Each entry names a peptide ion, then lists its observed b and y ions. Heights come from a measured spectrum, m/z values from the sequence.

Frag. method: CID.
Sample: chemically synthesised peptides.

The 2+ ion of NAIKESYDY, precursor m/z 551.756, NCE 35
182.08 : 22 [y1]
186.09 : 18 [b2]
297.11 : 30 [y2]
299.17 : 52 [b3]
402.67 : 1 [y6++]
403.71 : 1 [b7++]
427.27 : 1 [b4]
459.22 : 1 [y7++]
460.17 : 15 [y3]
461.22 : 25 [b8++]
494.73 : 4 [y8++]
556.31 : 1 [b5]
643.34 : 14 [b6]
676.25 : 8 [y5]
804.34 : 100 [y6]
806.40 : 35 [b7]
917.43 : 91 [y7]
921.43 : 77 [b8]
988.46 : 2 [y8]

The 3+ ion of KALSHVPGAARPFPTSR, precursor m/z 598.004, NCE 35
175.12 : 2 [y1]
182.10 : 1 [y3++]
200.14 : 2 [b2]
262.15 : 1 [y2]
269.16 : 1 [b5++]
304.16 : 1 [y5++]
313.22 : 6 [b3]
318.70 : 2 [b6++]
352.69 : 1 [y6++]
363.20 : 1 [y3]
367.22 : 2 [b7++]
400.26 : 7 [b4]
430.74 : 2 [y7++]
431.25 : 2 [b9++]
460.25 : 3 [y4]
466.26 : 7 [y8++]
530.29 : 4 [y10++]
537.31 : 17 [b5]
544.82 : 9 [b11++]
578.81 : 82 [y11++]
593.35 : 5 [b12++]
607.32 : 1 [y5]
628.35 : 61 [y12++]
636.38 : 26 [b6]
666.88 : 3 [b13++]
696.88 : 82 [y13++]
704.37 : 13 [y6]
715.41 : 1 [b14++]
733.44 : 2 [b7]
740.39 : 100 [y14++]
790.46 : 2 [b8]
796.94 : 68 [y15++]
809.45 : 5 [b16++]
832.46 : 63 [y16++]
860.47 : 1 [y7]
861.49 : 1 [b9]
931.51 : 1 [y8]
932.53 : 1 [b10]
1002.55 : 1 [y9]
1059.57 : 1 [y10]
1088.63 : 1 [b11]
1156.62 : 1 [y11]

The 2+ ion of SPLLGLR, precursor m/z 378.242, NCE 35
175.12 : 4 [y1]
185.09 : 15 [b2]
286.20 : 19 [y5++]
288.20 : 5 [y2]
298.18 : 35 [b3]
334.73 : 41 [y6++]
345.22 : 100 [y3]
411.26 : 34 [b4]
458.31 : 54 [y4]
468.28 : 3 [b5]
571.39 : 45 [y5]
581.37 : 3 [b6]
668.45 : 1 [y6]

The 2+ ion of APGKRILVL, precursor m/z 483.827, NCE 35
169.10 : 3 [b2]
226.12 : 1 [b3]
231.17 : 6 [y2]
307.22 : 1 [y5++]
312.20 : 1 [b6++]
344.25 : 1 [y3]
354.21 : 4 [b4]
368.75 : 15 [b7++]
371.27 : 2 [y6++]
399.78 : 11 [y7++]
418.28 : 100 [b8++]
448.31 : 67 [y8++]
457.34 : 1 [y4]
510.31 : 2 [b5]
613.44 : 5 [y5]
623.40 : 6 [b6]
736.48 : 13 [b7]
741.53 : 2 [y6]
798.56 : 14 [y7]
835.55 : 5 [b8]
895.61 : 1 [y8]

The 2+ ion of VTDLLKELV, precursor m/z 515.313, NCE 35
201.12 : 19 [b2]
231.17 : 7 [y2]
316.15 : 14 [b3]
335.71 : 1 [b6++]
357.74 : 1 [y6++]
360.21 : 3 [y3]
400.23 : 4 [b7++]
415.26 : 2 [y7++]
429.23 : 20 [b4]
456.77 : 52 [b8++]
465.78 : 5 [y8++]
488.31 : 42 [y4]
542.32 : 33 [b5]
601.39 : 48 [y5]
670.41 : 7 [b6]
714.48 : 16 [y6]
799.46 : 42 [b7]
829.50 : 72 [y7]
912.54 : 100 [b8]
930.55 : 8 [y8]

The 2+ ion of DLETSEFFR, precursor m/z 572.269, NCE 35
175.12 : 4 [y1]
229.12 : 37 [b2]
299.65 : 1 [y4++]
322.19 : 18 [y2]
343.17 : 1 [y5++]
358.16 : 27 [b3]
393.69 : 1 [y6++]
458.21 : 12 [y7++]
459.21 : 28 [b4]
469.26 : 30 [y3]
514.76 : 2 [y8++]
546.24 : 7 [b5]
598.30 : 25 [y4]
675.28 : 8 [b6]
685.33 : 47 [y5]
786.38 : 100 [y6]
822.35 : 9 [b7]
915.42 : 79 [y7]
969.42 : 8 [b8]

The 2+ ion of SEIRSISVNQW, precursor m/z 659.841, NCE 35
205.10 : 6 [y1]
217.08 : 2 [b2]
330.17 : 1 [b3]
333.16 : 11 [y2]
387.21 : 1 [b7++]
436.75 : 1 [b8++]
447.20 : 48 [y3]
486.27 : 12 [b4]
493.77 : 5 [b9++]
495.26 : 1 [y8++]
546.27 : 8 [y4]
551.80 : 13 [y9++]
557.80 : 52 [b10++]
573.30 : 5 [b5]
616.33 : 13 [y10++]
633.30 : 47 [y5]
686.38 : 67 [b6]
746.38 : 3 [y6]
773.42 : 15 [b7]
833.42 : 8 [y7]
872.48 : 100 [b8]
986.53 : 24 [b9]
989.52 : 5 [y8]
1102.60 : 3 [y9]
1114.59 : 21 [b10]